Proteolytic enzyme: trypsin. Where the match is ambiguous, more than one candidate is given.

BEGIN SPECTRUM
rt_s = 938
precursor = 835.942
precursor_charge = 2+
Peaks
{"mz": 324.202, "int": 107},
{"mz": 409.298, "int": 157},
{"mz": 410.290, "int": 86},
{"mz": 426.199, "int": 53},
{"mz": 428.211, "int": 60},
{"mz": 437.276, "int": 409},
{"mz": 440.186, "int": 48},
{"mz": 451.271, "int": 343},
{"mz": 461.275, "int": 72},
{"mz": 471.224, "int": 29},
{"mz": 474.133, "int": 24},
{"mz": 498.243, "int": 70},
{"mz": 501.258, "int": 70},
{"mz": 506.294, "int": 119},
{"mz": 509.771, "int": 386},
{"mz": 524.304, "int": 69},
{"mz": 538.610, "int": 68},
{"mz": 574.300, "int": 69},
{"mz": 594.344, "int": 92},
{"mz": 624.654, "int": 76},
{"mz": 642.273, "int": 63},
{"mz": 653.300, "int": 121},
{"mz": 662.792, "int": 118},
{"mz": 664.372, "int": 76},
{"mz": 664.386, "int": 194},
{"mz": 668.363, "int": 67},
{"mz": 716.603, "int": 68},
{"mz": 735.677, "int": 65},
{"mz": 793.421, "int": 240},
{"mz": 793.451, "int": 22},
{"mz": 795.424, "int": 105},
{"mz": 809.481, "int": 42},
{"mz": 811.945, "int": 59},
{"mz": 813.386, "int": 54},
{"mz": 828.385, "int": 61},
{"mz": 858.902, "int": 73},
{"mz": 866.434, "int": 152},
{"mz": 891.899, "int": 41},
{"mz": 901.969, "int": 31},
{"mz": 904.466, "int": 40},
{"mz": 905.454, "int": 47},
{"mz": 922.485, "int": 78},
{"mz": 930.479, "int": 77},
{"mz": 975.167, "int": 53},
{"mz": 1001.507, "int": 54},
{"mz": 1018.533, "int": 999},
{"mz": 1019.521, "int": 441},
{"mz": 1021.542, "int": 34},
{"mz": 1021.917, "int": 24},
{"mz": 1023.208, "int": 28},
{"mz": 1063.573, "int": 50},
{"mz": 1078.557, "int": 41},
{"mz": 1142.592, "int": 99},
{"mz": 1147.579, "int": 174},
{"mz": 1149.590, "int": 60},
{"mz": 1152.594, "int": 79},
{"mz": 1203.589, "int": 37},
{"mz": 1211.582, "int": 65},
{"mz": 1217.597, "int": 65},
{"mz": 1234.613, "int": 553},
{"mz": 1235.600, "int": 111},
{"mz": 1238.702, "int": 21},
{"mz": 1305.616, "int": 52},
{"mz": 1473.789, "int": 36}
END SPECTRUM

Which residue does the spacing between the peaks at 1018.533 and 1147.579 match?
The spacing of 129.046 matches glutamate (E), whose residue mass is 129.043.

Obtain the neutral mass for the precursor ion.
1669.869 Da, i.e. (m/z − 1.00728) × 2.

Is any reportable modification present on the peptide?
Yes (cyclisation to pyroglutamate on the N-terminus).

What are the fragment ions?
y3: 451.271
y6: 664.372
y7: 793.421
y9: 1018.533
y9++: 509.771
y10: 1147.579
y10++: 574.300
y11: 1234.613
b4: 437.276
b5: 524.304
b10: 1078.557
b11: 1149.590
y8-NH3: 904.466
y9-NH3: 1001.507
y9-NH3++: 501.258
y11-NH3: 1217.597
b5-H2O: 506.294
b12-NH3: 1203.589
int(PQEA): 426.199

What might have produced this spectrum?
[-17.0265]-QVLLSEPQEAAALYR
Confidence: 0.99

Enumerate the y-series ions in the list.
y3, y6, y7, y9, y10 and y11.

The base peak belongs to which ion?
m/z 1018.533 is assigned as y9, that is, the last 9 residues (PQEAAALYR), charge 1+.

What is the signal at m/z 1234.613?
What appears at m/z 1234.613 is y11, namely the last 11 residues (SEPQEAAALYR), charge 1+.